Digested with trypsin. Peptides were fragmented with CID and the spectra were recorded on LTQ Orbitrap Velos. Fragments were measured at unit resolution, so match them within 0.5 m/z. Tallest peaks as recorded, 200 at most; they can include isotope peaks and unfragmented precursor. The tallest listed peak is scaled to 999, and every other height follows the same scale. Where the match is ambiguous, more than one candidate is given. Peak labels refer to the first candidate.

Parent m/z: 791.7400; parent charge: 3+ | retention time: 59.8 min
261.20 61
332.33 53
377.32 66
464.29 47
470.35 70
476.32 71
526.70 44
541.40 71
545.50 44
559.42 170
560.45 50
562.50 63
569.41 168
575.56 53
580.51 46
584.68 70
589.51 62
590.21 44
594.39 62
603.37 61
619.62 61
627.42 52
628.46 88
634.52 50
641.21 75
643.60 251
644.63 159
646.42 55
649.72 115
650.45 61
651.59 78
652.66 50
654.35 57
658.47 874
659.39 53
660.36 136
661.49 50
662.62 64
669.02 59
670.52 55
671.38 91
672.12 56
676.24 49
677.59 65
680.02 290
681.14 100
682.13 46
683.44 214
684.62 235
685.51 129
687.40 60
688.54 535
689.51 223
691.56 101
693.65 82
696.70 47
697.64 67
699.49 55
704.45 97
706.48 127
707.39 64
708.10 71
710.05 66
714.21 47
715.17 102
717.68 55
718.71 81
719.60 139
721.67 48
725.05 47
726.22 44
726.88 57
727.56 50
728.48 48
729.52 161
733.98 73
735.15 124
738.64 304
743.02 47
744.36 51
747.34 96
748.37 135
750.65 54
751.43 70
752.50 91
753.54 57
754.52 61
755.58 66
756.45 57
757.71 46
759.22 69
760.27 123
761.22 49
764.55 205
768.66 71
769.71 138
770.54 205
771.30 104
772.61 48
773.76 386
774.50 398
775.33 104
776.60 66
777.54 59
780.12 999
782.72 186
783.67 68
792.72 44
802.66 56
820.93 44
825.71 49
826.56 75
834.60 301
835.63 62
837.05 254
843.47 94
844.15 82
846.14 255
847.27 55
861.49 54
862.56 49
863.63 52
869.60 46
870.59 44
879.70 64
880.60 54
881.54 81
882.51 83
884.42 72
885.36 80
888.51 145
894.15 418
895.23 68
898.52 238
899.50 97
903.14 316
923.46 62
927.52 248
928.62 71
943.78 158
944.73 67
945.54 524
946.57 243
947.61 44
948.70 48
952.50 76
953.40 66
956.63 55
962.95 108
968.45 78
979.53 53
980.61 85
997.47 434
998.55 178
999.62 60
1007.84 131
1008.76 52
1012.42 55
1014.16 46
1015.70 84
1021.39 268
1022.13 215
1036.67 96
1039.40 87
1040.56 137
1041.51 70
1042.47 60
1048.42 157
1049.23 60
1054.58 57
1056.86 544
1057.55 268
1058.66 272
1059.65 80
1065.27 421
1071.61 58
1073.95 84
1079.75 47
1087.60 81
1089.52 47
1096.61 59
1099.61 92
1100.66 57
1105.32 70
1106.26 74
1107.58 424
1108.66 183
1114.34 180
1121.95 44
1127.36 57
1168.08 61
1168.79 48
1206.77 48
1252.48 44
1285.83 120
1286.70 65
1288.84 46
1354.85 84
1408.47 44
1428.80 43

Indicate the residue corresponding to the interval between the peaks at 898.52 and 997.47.
Subtraction gives 98.95, which matches the residue mass of valine (V) (99.07).

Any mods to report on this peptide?
Yes, specifically oxidation on M12.

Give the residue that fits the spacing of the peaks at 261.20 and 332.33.
The match is alanine (A): gap 71.13, residue mass 71.04.

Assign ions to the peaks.
261.20 -> y2 +NK, 332.33 -> y3 +A, 559.42 -> y5 +NL, 688.54 -> y6 +E, 888.51 -> y8 +TV, 945.54 -> y9 +G, 1058.66 -> y10 +L, 660.36 -> y12^2 +NM[+15.9949], 738.64 -> y14^2 +VG, 846.14 -> y16^2 +SQ, 903.14 -> y17^2 +N, 470.35 -> b4, 569.41 -> b5 +V, 683.44 -> b6 +N, 770.54 -> b7 +S, 898.52 -> b8 +Q, 997.47 -> b9 +V, 1054.58 -> b10 +G, 658.47 -> b12^2 +NM[+15.9949], 1428.80 -> b13 +L, 715.17 -> b13^2, 843.47 -> b16^2 +GTV, 1056.86 -> b20^2, 1114.34 -> b21^2 +N, 671.38 -> y6-NH3, 927.52 -> y9-H2O, 894.15 -> y17-H2O^2, 834.60 -> b16-H2O^2, 560.45 -> y5+i, 689.51 -> y6+i, 899.50 -> b8+i, 928.62 -> y9-H2O+i, 946.57 -> y9+i, 998.55 -> b9+i, 1059.65 -> y10+i

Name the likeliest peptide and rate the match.
IIDQVNSQVGNM[+15.9949]LGTVENLANK
How sure: high, 99%